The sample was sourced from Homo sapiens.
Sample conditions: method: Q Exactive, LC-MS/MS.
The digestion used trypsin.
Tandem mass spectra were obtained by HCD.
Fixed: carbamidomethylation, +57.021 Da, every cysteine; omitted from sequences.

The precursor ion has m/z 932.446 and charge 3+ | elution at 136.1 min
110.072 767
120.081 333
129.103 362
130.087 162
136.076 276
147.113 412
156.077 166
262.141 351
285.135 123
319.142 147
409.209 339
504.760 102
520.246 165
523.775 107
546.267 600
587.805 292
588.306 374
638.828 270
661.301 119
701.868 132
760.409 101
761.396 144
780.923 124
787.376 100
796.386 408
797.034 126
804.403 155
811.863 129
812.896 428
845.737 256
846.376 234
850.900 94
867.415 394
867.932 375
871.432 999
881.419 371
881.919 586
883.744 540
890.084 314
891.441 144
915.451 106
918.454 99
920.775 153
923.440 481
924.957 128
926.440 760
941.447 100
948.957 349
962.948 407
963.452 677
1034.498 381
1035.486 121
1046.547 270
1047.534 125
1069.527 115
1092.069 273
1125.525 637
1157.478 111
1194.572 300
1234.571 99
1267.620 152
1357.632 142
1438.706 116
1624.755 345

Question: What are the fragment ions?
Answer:
  147.113 y1 +K
  262.141 y2 +D
  409.209 y3 +F
  546.267 y4 +H
  661.301 y5 +D
  871.432 y7 +PL
  1034.498 y8 +Y
  1357.632 y11 +GEH
  796.386 b7
  1046.547 b9 +HL
  523.775 b9++
  587.805 b10++ +Q
  1438.706 b12 +TY
  1624.755 b14 +GE
  812.896 b14++
  881.419 b15++ +H
  962.948 b16++ +Y
  1125.525 b19++ +PLD
  1267.620 b21++ +HF
  129.103 y1-H2O
  130.087 y1-NH3
  923.440 y15-NH3++
  1069.527 y17-H2O++
  915.451 b8-H2O
  926.440 parent-H2O+++
  285.135 int. HF
  110.072 immonium H
  120.081 immonium F
  136.076 immonium Y
  588.306 b10++ M+1
  881.919 b15++ M+1
  963.452 b16++ M+1

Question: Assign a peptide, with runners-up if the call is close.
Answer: [Gln->pyro-Glu]-QQESLARHLQTYGEHYPLDHFDK
How sure: 99%
Lower-ranked matches: nothing close

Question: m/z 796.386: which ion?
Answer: The peak at m/z 796.386 belongs to b7, i.e. the first 7 residues (QQESLAR), charge 1+.